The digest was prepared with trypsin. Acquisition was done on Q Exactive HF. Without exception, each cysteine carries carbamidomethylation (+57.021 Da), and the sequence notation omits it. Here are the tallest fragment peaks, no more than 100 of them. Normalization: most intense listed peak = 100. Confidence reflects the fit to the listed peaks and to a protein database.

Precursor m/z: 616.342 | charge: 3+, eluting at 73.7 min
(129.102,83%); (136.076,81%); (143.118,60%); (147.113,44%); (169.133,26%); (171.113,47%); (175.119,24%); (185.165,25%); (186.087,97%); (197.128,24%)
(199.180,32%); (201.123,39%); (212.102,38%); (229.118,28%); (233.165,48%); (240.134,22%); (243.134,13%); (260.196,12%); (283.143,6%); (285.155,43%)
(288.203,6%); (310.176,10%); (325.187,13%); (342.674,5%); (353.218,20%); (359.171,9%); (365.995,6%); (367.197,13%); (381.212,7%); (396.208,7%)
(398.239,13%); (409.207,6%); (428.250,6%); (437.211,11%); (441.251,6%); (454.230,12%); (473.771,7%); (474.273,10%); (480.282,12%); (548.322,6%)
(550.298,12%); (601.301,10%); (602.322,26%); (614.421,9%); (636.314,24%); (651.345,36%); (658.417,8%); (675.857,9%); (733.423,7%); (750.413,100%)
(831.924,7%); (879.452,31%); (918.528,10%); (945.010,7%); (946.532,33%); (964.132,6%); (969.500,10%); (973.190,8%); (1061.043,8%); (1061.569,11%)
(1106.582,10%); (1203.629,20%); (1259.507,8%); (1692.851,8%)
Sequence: ANVLVFPNLEVGNIGYK
Probability correct: 0.99
PTMs: none
Chemical formula: C86H135N21O24
Theoretical neutral mass: 1845.9989 Da
Matched intensity: 48%
Cleavages seen: 13 of 16
Observed mass: 1846.004 Da
Order not shown by the fragments: A1-N2, N8-L9, G12-N13
What each peak is:
129.102: y1-H2O
136.076: imm(Y)
147.113: y1
186.087: b2
285.155: b3
310.176: y2
325.187: internal-PNL
359.171: internal-FPN
367.197: y3
381.212: b4-NH3
398.239: b4
454.230: internal-PNLE
480.282: y4
602.322: y11++
651.345: y6
675.857: y12++
750.413: y7
879.452: y8
1106.582: y10
1203.629: y11